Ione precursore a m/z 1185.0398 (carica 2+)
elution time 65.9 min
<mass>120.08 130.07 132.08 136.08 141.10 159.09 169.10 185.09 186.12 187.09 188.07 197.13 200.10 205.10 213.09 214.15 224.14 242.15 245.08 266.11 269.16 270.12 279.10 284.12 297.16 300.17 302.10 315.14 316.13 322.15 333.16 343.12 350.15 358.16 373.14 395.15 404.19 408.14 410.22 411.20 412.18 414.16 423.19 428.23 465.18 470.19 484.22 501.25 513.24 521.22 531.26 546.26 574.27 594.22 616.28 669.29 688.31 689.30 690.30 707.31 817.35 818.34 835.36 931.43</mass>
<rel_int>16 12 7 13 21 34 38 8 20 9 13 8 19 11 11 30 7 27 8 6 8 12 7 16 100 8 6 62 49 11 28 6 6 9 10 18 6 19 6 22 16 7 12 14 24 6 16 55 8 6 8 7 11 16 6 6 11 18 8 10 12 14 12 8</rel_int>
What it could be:
- QIWYDEIAAGTTFADADPAQW (fairly high, 90%)
Formula: C109H149N25O35 | Precursor mass error: +0.1 ppm | Intensity explained: 81% | Bonds covered: 8 of 20 | Observed mass: 2368.065 Da
Fragment annotation:
mz,ion
205.10,y1 +W
333.16,y2 +Q
404.19,y3 +A
501.25,y4 +P
616.28,y5 +D
242.15,b2 +QI
428.23,b3 +W
835.36,b6 +YDE
187.09,y1-H2O
315.14,y2-H2O
316.13,y2-NH3
484.22,y4-NH3
224.14,b2-H2O
410.22,b3-H2O
411.20,b3-NH3
574.27,b4-NH3
688.31,b5-H2O
817.35,b6-H2O
818.34,b6-NH3
931.43,b7-NH3
214.15,a2
141.10,int. PA-CO
169.10,int. PA
185.09,int. DP-CO
200.10,int. AQ
213.09,int. DP
245.08,int. DE
279.10,int. YD
284.12,int. ADP
297.16,int. PAQ
300.17,int. IW
302.10,int. DAD
322.15,int. WY-CO
350.15,int. WY
358.16,int. DEI
373.14,int. ADAD
408.14,int. YDE
412.18,int. DPAQ
465.18,int. WYD
521.22,int. YDEI
594.22,int. WYDE
120.08,F immonium
136.08,Y immonium
159.09,W immonium

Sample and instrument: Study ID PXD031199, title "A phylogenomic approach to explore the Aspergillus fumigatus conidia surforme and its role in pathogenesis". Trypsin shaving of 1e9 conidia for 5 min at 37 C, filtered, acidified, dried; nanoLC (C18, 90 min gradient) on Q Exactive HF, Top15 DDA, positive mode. Sample details: material: conidial surface peptides (trypsin shaving); medium: potato dextrose agar. Proteins were digested with trypsin. Instrument = Q Exactive HF.